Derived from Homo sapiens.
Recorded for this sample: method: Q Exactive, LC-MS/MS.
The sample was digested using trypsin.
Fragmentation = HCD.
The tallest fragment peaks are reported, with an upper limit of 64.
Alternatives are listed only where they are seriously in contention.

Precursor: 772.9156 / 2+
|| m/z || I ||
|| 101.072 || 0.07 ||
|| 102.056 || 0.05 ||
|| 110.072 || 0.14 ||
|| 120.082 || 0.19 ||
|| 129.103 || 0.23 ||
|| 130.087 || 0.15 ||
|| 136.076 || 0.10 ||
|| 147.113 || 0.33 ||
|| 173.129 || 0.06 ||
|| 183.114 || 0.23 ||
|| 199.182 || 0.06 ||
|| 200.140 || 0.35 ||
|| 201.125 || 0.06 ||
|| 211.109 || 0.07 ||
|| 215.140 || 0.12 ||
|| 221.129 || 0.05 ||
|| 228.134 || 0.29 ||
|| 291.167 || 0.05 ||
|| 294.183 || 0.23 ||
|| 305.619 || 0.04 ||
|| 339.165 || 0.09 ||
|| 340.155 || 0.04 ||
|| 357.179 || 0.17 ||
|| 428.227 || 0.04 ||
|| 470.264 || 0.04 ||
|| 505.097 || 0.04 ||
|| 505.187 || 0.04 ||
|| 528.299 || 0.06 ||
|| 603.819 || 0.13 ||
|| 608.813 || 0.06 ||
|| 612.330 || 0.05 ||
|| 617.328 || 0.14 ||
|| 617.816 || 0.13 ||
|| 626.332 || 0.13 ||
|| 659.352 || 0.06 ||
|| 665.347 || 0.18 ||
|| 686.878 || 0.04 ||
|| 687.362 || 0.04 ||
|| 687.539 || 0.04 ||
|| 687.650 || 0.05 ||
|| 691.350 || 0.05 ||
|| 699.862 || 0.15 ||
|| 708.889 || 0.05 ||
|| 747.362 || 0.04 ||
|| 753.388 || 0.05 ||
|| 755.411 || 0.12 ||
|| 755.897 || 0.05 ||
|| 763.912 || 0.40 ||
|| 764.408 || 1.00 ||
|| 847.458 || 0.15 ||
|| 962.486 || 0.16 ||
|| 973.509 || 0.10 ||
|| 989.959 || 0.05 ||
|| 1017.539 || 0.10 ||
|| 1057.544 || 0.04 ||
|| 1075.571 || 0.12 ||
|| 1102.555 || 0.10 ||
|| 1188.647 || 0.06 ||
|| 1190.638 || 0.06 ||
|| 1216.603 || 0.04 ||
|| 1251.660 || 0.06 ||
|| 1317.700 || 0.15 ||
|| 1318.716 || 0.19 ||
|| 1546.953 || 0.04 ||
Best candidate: QVEILN[+0.9840]RYPHFK 99%
Molecular formula: C72H109N19O19 | Theoretical neutral mass: 1543.8147 Da | Precursor mass error: +1.3 ppm | Protein match: Epoxide hydrolase 1 (EPHX1, P07099) | Organism: Homo sapiens | Stretches of unproven order: P9-H10
Ions assigned:
ion	m/z
a1	101.072
Imm-E	102.056
Imm-H	110.072
Imm-F	120.082
y1-H2O	129.103
y1-NH3	130.087
Imm-Y	136.076
y1	147.113
a2	200.140
b2-NH3	211.109
b2	228.134
y2	294.183
b3-H2O	339.165
b3-NH3	340.155
b3	357.179
b4	470.264
y4	528.299
b10-H2O 2+	617.328
b10-NH3 2+	617.816
b10 2+	626.332
y10 2+	659.352
y5	691.350
b11 2+	699.862
y11 2+	708.889
prec-H2O 2+	763.912
prec-NH3 2+	764.408
y6	847.458
y7	962.486
b8	1017.539
y8	1075.571
y9	1188.647
b10	1251.660
y10	1317.700